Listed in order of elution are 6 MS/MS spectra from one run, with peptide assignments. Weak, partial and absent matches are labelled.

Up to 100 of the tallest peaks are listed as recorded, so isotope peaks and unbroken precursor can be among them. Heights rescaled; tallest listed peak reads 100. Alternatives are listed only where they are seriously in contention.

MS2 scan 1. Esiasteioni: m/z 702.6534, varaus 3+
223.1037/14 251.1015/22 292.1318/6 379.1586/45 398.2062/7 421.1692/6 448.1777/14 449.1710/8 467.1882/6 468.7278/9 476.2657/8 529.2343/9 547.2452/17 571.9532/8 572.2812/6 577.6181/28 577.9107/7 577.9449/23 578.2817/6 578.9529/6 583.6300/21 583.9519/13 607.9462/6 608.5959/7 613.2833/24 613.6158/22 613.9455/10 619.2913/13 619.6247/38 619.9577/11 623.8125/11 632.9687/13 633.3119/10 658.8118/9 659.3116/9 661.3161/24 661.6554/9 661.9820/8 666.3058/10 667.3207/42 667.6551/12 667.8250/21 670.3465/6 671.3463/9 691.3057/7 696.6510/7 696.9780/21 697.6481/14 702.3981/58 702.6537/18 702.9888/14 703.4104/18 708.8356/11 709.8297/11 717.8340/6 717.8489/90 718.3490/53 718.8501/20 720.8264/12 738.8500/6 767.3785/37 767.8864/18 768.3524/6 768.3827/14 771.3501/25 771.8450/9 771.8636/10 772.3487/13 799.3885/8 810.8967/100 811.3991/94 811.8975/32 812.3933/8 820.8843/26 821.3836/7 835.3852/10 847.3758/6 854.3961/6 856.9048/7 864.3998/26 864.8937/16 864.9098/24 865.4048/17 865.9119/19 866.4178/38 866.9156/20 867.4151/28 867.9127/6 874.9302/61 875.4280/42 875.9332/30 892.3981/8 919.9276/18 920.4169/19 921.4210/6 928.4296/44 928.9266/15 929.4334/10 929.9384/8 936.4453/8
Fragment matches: no assignments
Best hit: no reliable match

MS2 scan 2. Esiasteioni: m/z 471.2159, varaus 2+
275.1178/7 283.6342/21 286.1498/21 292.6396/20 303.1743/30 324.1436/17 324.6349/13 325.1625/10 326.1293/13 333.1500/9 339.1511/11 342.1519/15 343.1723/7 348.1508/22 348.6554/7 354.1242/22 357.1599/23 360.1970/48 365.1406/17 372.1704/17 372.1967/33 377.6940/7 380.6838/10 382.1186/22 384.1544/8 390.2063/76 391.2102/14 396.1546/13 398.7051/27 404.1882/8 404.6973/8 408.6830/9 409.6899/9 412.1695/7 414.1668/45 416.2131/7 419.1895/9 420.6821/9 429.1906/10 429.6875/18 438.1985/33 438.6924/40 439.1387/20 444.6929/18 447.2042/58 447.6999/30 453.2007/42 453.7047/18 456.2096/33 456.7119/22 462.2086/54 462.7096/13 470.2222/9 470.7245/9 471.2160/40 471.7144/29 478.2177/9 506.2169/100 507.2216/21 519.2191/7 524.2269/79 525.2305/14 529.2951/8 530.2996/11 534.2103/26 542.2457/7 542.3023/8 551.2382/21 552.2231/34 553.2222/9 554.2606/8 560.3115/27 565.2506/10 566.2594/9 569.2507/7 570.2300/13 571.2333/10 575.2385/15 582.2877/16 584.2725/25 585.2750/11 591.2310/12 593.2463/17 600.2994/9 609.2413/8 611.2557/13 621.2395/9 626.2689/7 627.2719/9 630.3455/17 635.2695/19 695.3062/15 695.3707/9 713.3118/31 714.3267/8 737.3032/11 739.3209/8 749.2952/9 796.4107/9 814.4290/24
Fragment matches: 286.1498 y2-NH3, 303.1743 y2, 348.1508 y6-H2O++, 348.6554 y6-H2O++ 13C, 354.1242 a3, 357.1599 y6++, 372.1967 y3-H2O, 382.1186 b3, 390.2063 y3, 391.2102 y3 13C, 404.6973 y7-H2O++, 439.1387 b4, 462.2086 p-H2O++, 462.7096 p-H2O++ 13C, 471.2160 p++, 471.7144 p++ 13C, 524.2269 a5, 525.2305 a5 13C, 534.2103 b5-H2O, 542.3023 y5-H2O, 552.2231 b5, 553.2222 b5 13C, 560.3115 y5, 621.2395 b6-H2O, 695.3062 y6-H2O, 713.3118 y6, 749.2952 b7-H2O
Best hit: DLEGLSQR + an aluminium ion in place of three protons (+23.958 Da) (site open)
Confidence: 0.90
Not ruled out: none in contention
Taxon: Homo sapiens

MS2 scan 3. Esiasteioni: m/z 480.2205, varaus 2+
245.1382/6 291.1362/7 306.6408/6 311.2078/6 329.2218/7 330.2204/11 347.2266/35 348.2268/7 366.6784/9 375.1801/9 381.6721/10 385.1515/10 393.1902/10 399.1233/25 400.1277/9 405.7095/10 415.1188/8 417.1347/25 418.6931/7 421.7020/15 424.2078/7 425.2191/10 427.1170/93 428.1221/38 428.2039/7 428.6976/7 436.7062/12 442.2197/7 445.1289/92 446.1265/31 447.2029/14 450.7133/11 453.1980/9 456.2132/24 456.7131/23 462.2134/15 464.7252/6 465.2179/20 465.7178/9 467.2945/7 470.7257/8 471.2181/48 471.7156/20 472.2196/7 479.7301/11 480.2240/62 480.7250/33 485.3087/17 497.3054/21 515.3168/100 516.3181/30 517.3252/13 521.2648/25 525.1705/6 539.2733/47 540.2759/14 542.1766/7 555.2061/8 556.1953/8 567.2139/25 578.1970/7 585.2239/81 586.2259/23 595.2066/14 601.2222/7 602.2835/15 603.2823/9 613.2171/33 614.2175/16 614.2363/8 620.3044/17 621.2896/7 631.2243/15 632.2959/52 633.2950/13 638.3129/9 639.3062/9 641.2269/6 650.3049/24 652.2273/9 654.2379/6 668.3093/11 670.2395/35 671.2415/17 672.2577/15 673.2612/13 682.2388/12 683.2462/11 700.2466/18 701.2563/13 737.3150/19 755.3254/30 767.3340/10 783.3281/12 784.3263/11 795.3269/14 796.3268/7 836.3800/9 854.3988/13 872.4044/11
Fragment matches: 329.2218 y3-H2O, 347.2266 y3, 348.2268 y3 13C, 417.1347 a4, 427.1170 b4-H2O, 428.1221 b4-H2O 13C, 436.7062 y8++, 445.1289 b4, 471.2181 p-H2O++, 471.7156 p-H2O++ 13C, 472.2196 p-H2O++ 13C2, 480.2240 p++, 480.7250 p++ 13C, 497.3054 y5-H2O, 515.3168 y5, 516.3181 y5 13C, 517.3252 y5 13C2, 542.1766 b5, 585.2239 a6, 586.2259 a6 13C, 595.2066 b6-H2O, 613.2171 b6, 614.2175 b6 13C, 650.3049 y6-H2O, 668.3093 y6, 672.2577 a7, 673.2612 a7 13C, 682.2388 b7-H2O, 683.2462 b7-H2O 13C, 700.2466 b7, 701.2563 b7 13C, 795.3269 b8-H2O, 796.3268 b8-H2O 13C, 854.3988 y8-H2O, 872.4044 y8
Best hit: SGFEPASLK and an aluminium ion in place of three protons (+23.958 Da), position not fixed by the fragments
Confidence: 0.90
Not ruled out: none in contention
Taxon: Homo sapiens

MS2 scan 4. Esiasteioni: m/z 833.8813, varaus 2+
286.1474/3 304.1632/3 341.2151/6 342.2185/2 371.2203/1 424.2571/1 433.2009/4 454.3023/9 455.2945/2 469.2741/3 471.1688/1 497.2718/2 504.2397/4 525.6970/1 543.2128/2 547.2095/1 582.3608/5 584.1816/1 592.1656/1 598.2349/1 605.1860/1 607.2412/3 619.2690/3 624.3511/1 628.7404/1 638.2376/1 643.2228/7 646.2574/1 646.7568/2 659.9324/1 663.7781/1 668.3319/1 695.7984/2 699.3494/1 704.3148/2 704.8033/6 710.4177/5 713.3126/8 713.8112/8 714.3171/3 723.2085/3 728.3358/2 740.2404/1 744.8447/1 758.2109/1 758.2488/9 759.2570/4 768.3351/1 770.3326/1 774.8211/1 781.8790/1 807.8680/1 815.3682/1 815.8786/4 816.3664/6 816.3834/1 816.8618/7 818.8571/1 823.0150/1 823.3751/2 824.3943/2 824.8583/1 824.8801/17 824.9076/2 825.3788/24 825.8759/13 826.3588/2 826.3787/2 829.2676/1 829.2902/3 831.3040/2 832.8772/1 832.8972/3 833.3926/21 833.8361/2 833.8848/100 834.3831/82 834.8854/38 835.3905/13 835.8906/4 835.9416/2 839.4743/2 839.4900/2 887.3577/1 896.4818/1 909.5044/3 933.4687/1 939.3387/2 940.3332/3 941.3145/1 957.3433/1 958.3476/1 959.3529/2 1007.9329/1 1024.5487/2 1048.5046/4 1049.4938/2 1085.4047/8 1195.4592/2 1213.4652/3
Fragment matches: 286.1474 y2-H2O, 304.1632 y2, 341.2151 b3, 342.2185 b3 13C, 433.2009 y3, 454.3023 b4, 469.2741 internal-QVLQ, 504.2397 y4, 543.2128 y9++, 582.3608 b5, 598.2349 y10-H2O++, 607.2412 y10++, 643.2228 y5, 663.7781 y11++, 704.3148 y12-H2O++, 704.8033 y12-NH3++, 710.4177 b6, 713.3126 y12++, 713.8112 y12++ 13C, 714.3171 y12++ 13C2, 740.2404 y6-H2O, 758.2488 y6, 759.2570 y6 13C, 768.3351 y13-H2O++, 824.8801 p-H2O++, 825.3788 p-NH3++, 825.8759 p-NH3++ 13C, 826.3787 p-NH3++ 13C2, 829.2902 y7, 833.8848 p++, 834.3831 p++ 13C, 834.8854 p++ 13C2, 835.3905 p++ 13C3, 909.5044 b8, 939.3387 y8-H2O, 940.3332 y8-NH3, 957.3433 y8, 958.3476 y8 13C, 1024.5487 b9, 1085.4047 y9, 1195.4592 y10-H2O, 1213.4652 y10
Best hit: IQVLQQQADDAEER + an aluminium ion in place of three protons (+23.958 Da) (site open)
Confidence: 0.90
Not ruled out: none in contention

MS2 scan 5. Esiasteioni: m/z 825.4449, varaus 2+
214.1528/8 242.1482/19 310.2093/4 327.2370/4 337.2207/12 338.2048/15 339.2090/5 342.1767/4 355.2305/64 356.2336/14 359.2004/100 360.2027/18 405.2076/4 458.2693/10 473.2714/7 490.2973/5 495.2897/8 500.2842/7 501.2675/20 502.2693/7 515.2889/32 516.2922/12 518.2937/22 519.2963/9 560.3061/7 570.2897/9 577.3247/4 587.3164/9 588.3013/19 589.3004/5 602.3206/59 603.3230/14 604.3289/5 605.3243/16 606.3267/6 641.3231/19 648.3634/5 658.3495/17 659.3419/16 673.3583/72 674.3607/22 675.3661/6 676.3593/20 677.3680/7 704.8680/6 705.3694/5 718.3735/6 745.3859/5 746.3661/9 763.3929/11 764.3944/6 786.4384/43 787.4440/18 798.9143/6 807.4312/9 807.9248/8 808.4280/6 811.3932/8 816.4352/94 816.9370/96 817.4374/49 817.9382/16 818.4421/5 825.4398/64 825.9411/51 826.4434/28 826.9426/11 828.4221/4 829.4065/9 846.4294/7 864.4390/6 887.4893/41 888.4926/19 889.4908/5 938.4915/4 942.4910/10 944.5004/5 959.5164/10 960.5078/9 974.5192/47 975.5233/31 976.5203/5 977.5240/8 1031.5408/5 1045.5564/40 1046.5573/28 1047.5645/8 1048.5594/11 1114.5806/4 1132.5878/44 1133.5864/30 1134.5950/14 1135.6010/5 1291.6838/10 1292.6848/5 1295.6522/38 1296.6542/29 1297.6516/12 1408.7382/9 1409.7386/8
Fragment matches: 214.1528 a2, 242.1482 b2, 327.2370 a3, 337.2207 b3-H2O, 342.1767 y3-NH3, 355.2305 b3, 356.2336 b3 13C, 359.2004 y3, 360.2027 y3 13C, 458.2693 y4, 490.2973 a4, 500.2842 b4-H2O, 515.2889 y5, 516.2922 y5 13C, 518.2937 b4, 519.2963 b4 13C, 602.3206 y6, 603.3230 y6 13C, 604.3289 y6 13C2, 673.3583 y7, 674.3607 y7 13C, 675.3661 y7 13C2, 704.8680 y14++, 705.3694 y14++ 13C, 786.4384 y8, 787.4440 y8 13C, 816.4352 p-H2O++, 816.9370 p-H2O++ 13C, 817.4374 p-H2O++ 13C2, 817.9382 p-H2O++ 13C3, 825.4398 p++, 825.9411 p++ 13C, 826.4434 p++ 13C2, 826.9426 p++ 13C3, 846.4294 b8-H2O, 864.4390 b8, 942.4910 y10-H2O, 959.5164 b9-H2O, 960.5078 y10, 977.5240 b9, 1031.5408 y11, 1048.5594 b10, 1114.5806 y12-H2O, 1132.5878 y12, 1133.5864 y12 13C, 1134.5950 y12 13C2, 1135.6010 y12 13C3, 1291.6838 b13, 1292.6848 b13 13C, 1295.6522 y13, 1296.6542 y13 13C, 1297.6516 y13 13C2, 1408.7382 y14, 1409.7386 y14 13C
Best hit: [Carbamidomethyl]-ALIYTASSLASGVPSR
Confidence: 0.40
Not ruled out: none of these (confidence 0.60)

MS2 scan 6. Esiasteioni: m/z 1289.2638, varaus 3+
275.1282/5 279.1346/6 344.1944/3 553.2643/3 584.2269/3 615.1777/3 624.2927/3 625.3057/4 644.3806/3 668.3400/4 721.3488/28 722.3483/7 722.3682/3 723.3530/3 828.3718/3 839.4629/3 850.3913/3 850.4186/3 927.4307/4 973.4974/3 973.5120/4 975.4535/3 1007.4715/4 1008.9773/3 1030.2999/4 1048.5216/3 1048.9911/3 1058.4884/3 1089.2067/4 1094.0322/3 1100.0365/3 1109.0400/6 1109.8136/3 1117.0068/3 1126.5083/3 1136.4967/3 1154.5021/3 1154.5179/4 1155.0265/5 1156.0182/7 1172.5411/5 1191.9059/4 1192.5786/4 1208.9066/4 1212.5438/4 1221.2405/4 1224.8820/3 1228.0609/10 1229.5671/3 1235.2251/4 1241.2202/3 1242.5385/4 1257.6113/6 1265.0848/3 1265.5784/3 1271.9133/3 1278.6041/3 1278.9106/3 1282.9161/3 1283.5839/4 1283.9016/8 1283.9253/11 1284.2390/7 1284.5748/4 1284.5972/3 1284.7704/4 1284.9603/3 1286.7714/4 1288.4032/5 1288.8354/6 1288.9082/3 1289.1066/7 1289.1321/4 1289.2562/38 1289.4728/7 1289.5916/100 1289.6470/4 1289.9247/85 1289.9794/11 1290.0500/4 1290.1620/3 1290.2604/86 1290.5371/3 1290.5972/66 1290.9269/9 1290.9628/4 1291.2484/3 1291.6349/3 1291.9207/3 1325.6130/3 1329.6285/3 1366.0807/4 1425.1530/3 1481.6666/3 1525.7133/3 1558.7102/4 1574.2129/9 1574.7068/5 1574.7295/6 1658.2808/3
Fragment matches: 553.2643 y4, 624.2927 y5, 721.3488 y6, 722.3483 y6 13C, 723.3530 y6 13C2, 927.4307 y15++, 975.4535 y16-NH3++, 1048.5216 b9, 1048.9911 b18-NH3++, 1154.5179 y19++, 1155.0265 y19++ 13C, 1228.0609 y20++, 1283.5839 p-NH3+++, 1283.9253 p-NH3+++ 13C, 1289.2562 p+++, 1289.5916 p+++ 13C, 1289.9247 p+++ 13C2, 1558.7102 b13
Best hit: DKVSLTC[Carbamidomethyl]MITDFFPEDITVEWQW[Trp->Kynurenin]NGQPAENYK
Confidence: 0.20
Not ruled out: DKVSLTC[Carbamidomethyl]MITDFFPEDITVEW[Trp->Kynurenin]QWNGQPAENYK (confidence 0.15); none of these (confidence 0.65)
The peaks do not settle the modification site.

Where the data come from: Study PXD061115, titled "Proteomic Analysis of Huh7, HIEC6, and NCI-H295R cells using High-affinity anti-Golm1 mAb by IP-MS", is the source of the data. Sample from Homo sapiens. Conditions of this sample: strain: NCI-H295R; treatment: control IgG pull-down; extract: immunoprecipitation. Proteins were subjected to digestion with trypsin. The instrument was Bruker Daltonics timsTOF series.